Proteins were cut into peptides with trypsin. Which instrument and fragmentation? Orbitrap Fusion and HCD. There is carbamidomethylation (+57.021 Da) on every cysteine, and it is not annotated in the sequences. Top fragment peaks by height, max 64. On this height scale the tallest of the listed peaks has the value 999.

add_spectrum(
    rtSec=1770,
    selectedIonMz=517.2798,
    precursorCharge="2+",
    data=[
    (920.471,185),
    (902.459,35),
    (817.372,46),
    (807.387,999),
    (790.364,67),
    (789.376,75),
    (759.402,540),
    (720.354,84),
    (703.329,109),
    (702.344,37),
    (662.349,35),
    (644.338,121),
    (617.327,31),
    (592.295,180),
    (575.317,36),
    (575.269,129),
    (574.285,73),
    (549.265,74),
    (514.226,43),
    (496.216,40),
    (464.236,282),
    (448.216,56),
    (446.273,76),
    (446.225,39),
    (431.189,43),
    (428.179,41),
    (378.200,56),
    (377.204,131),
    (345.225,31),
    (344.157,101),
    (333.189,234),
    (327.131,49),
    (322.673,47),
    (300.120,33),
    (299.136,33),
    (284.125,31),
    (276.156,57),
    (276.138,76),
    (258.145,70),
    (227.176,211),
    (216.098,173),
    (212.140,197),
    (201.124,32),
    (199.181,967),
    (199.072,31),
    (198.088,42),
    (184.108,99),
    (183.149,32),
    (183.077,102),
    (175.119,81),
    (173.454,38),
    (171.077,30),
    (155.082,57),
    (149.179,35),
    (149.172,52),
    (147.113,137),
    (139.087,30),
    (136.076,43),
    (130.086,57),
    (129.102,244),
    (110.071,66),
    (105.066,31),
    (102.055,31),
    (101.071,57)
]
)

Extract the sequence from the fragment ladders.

The precursor ion at m/z 517.2798 carries charge 2+, so its neutral mass is 1032.545 Da.

y-ion ladder, read starting at the C-terminus, from H2O plus a proton (19.018):
y1 147.113: +128.095 = K
y2 276.156: +129.043 = E
y3 377.204: +101.048 = T
y4 464.236: +87.032 = S
y5 592.295: +128.059 = Q
y6 720.354: +128.059 = Q
y7 807.387: +87.033 = S
y8 920.471: +113.084 = L/I
Final y -> MH+: 113.08 = L/I

The matched peptide is LLSQQSTEK, calculated mass 1032.545 Da. Telling L from I takes more than these masses.

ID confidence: 0.99
Annotation:
807.39	y7
199.18	a2
464.24	y4
129.10	y1-H2O
227.18	b2
920.47	y8
592.30	y5
216.10	internal SQ
147.11	y1
377.20	y3
575.27	y5-NH3
703.33	y6-NH3
344.16	internal SQQ
720.35	y6
789.38	y7-H2O
574.29	y5-H2O
258.15	y2-H2O
790.36	y7-NH3
276.16	y2
101.07	immonium Q
130.09	y1-NH3
431.19	internal SQQS
198.09	internal SQ-H2O
446.23	y4-H2O
702.34	y6-H2O
902.46	y8-H2O
201.12	internal LS
102.06	immonium E